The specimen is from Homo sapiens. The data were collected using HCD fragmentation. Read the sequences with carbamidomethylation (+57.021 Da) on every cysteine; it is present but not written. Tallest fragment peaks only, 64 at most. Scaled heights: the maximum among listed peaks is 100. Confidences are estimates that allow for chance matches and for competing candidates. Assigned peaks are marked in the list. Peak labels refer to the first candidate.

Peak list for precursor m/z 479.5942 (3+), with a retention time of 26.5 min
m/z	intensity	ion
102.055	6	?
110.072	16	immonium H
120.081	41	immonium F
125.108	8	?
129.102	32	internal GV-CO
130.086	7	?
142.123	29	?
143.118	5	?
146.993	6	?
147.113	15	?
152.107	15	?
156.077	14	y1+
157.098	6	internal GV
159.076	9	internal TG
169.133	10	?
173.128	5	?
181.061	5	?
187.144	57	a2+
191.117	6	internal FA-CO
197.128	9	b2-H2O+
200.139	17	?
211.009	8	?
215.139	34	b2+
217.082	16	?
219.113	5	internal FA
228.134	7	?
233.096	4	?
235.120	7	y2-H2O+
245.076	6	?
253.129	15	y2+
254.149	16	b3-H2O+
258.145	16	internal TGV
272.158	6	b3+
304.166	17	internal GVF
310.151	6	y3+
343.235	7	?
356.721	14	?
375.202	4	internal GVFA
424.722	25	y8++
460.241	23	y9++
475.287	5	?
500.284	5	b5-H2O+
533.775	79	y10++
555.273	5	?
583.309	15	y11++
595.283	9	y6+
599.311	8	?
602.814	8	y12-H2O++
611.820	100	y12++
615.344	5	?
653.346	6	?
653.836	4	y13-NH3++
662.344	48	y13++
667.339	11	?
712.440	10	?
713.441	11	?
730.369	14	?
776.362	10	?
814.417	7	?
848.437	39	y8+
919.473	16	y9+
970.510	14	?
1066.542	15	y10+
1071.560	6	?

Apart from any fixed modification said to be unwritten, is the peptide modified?
Modifications to report: none.

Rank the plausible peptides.
LTGVFAPRPSTGPH
Assignment confidence: 99%
Not ruled out: none in contention

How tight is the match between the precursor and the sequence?
That is an error of +2.5 ppm, since the calculated m/z is 479.5930.

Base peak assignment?
Assignment for m/z 611.820: y12++, i.e. the last 12 residues (GVFAPRPSTGPH), charge 2+.

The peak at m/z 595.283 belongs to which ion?
The identity of the m/z 595.283 peak is y6+: the last 6 residues (PSTGPH), charge 1+.

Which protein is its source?
Small ribosomal subunit protein eS4, X isoform (RPS4X, P62701), residues 23 to 36; the same sequence is also encoded elsewhere (other genes: 2).